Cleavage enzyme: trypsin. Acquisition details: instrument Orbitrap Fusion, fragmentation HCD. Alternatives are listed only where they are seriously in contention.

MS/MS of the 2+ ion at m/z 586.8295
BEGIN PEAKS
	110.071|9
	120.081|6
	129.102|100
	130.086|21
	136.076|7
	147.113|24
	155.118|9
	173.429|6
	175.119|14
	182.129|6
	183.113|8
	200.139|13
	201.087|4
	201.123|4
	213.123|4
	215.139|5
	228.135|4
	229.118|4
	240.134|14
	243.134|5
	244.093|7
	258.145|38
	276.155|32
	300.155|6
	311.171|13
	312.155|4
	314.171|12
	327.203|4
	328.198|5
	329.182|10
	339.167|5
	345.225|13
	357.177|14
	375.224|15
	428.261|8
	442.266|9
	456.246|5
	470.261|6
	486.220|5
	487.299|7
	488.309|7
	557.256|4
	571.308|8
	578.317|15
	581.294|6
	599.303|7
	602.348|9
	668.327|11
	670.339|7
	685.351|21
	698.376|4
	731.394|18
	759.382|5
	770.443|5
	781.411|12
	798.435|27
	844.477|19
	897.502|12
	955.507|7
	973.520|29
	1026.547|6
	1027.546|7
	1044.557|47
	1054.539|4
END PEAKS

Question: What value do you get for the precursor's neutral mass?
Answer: Result 1171.644 Da; calc: (m/z − 1.00728) × 2.

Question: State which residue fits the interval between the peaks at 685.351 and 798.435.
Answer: Spacing 113.084 -> leucine or isoleucine (L/I), residue mass 113.084.

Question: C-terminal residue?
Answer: That is lysine (K).

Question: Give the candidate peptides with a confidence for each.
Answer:
#1 NTLLNELVEK (98%)

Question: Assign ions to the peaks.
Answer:
| m/z | ion |
|---|---|
| 129.102 | y1-H2O |
| 258.145 | y2-H2O |
| 276.155 | y2 |
| 798.435 | b7 |
| 147.113 | y1 |
| 130.086 | y1-NH3 |
| 685.351 | b6 |
| 844.477 | y7 |
| 731.394 | y6 |
| 375.224 | y3 |
| 578.317 | p-NH3 2+ |
| 357.177 | internal LNE |
| 311.171 | b3-H2O |
| 200.139 | internal LN-CO |
| 781.411 | b7-NH3 |
| 897.502 | b8 |
| 668.327 | b6-NH3 |
| 329.182 | b3 |
| 442.266 | b4 |
| 244.093 | internal NE |
| 488.309 | y4 |
| 1027.546 | b9 M+1 |
| 1026.547 | b9 |
| 470.261 | internal LLNE |
| 770.443 | a7 |
| 215.139 | internal TL |
| 243.134 | internal EL |
| 456.246 | internal NELV |
| 339.167 | internal LNE-H2O |
| 228.135 | internal LN |
| 312.155 | b3-NH3 |
| 229.118 | internal VE |
| 201.123 | internal VE-CO |

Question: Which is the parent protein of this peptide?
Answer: Tripartite motif-containing protein 16 (LOC106561065, A0A1S3KN60, Salmo salar), residues 68 to 77.

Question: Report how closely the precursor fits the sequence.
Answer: The theoretical m/z is 586.8297, which gives an error of -0.3 ppm.

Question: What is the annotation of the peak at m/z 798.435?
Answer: The ion b7 accounts for m/z 798.435: the first 7 residues (NTLLNEL), charge 1+.

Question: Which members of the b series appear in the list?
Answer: b3, b4, b6, b7, b8 and b9.